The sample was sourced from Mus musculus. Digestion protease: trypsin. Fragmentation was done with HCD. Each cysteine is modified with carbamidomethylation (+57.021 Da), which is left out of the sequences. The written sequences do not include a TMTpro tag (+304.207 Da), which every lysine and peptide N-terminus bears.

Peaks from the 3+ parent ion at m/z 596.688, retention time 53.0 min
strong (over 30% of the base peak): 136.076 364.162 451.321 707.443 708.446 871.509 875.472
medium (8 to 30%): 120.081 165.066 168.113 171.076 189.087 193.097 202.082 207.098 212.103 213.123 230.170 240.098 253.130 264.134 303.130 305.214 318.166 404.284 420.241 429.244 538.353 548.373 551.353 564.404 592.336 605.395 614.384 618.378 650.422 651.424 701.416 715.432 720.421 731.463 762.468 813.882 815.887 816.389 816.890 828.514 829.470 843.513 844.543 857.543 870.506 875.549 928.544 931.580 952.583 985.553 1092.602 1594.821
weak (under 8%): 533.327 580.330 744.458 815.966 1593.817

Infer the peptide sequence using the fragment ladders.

The precursor at m/z 596.688, charge 3+, has a neutral mass of 1787.042 Da.

Reading from the C-terminal end, the y series starts at water plus a proton (19.018):
y1 451.321: +432.303 = K(+304.21)
y2 548.373: +97.052 = P
y3 605.395: +57.022 = G
y4 720.421: +115.026 = D
From the final y ion to the whole peptide (MH+): 1067.63 = a gap (residues unknown)

b-ion series, N-terminus onward, starting at 1.007 (a proton):
b? 618.378: +617.371 = a gap (residues unknown)
b? 731.463: +113.085 = L/I
b? 844.543: +113.080 = L/I
b? 931.580: +87.037 = S

The complement of y 720.421 lies 137.06 from b 931.580: H

So far the sequence reads <617.371>LLSHDGPK, with masses in place of the unread parts. Mass does not tell L from I, so L stands for either.

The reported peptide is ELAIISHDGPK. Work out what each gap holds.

(+304.21)-ELA weighs 617.371, for the gap of 617.371.
Total: 1787.044 Da calculated, 1787.042 Da from the precursor.

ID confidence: 0.99
Assigned peaks: 305.214 (intact tag), 420.241 (y5-H2O 2+), 429.244 (y5 2+), 451.321 (y1), 548.373 (y2), 592.336 (b8 2+), 605.395 (y3), 618.378 (b3), 720.421 (y4), 731.463 (b4), 844.543 (b5), 931.580 (b6)